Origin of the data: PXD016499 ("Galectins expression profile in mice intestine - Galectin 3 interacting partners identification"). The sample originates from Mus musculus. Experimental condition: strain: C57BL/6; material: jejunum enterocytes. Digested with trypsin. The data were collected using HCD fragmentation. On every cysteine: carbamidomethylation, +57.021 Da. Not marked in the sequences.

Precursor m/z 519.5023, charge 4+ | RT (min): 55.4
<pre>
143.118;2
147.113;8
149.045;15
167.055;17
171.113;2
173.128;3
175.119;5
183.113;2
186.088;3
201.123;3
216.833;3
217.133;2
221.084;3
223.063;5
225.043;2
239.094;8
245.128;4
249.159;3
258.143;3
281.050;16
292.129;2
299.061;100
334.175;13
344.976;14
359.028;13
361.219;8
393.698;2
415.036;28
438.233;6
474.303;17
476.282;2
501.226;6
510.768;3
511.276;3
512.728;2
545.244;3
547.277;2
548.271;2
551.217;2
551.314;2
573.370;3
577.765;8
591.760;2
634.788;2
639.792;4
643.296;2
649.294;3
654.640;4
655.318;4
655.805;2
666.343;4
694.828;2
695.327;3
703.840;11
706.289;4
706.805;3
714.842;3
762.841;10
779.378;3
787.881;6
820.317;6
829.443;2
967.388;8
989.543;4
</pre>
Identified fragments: -
Best match: no peptide assigned
Observed mass: 2073.980 Da